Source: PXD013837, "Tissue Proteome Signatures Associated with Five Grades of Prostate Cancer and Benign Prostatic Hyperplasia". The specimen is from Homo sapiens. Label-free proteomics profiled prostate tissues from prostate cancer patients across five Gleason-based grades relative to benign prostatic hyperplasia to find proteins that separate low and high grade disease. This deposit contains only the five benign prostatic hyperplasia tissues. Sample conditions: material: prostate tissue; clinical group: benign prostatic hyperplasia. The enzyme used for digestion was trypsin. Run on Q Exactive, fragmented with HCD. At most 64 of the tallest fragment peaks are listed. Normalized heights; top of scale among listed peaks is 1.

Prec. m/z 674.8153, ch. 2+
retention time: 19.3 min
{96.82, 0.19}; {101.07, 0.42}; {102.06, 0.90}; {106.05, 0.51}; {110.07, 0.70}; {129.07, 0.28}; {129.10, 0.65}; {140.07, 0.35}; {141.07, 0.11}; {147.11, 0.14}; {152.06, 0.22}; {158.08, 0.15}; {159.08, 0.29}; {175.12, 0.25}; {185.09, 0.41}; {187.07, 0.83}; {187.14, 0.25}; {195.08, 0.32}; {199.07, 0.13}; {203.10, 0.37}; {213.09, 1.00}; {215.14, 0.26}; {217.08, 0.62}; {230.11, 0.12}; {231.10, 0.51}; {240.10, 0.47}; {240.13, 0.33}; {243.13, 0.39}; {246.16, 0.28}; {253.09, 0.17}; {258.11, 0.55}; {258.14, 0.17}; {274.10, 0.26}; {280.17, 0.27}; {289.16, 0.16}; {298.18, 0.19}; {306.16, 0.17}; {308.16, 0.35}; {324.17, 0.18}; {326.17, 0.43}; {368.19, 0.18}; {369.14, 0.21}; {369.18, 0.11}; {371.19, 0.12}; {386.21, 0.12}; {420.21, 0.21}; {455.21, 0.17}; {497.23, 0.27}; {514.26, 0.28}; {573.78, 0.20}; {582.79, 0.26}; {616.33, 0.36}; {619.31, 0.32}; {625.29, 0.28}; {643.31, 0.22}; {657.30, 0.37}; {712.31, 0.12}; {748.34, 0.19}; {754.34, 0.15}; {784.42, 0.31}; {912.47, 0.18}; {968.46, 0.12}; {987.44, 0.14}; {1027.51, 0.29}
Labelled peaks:
- 106.05: y1
- 619.31: y6
- 748.34: y7
- 231.10: b2
- 217.08: y2-H2O
- 274.10: y3-H2O
- 987.44: y9-H2O
- 213.09: b2-H2O
- 326.17: b3-H2O
- 455.21: b4-H2O
- 712.31: b6-H2O
- 968.46: b8-H2O
- 102.06: a1
- 203.10: a2
- 240.10: internal AGE-H2O
- 258.11: internal AGE
- 368.19: internal QEK-H2O
- 371.19: internal IEQ
- 386.21: internal QEK
- 514.26: internal QEKQ
- 101.07: imm(Q)
Top hit: ETIEQEKQAGES
P(correct): 90%
Lower-ranked matches: none
PTMs: none | Elemental formula: C54H89N15O25 | Calculated mass: 1347.6154 Da | Precursor mass error: +0.5 ppm | Share of listed intensity explained: 40% | Bond coverage: 4 of 11 | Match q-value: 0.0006 | Species: Homo sapiens | Observed mass: 1347.616 Da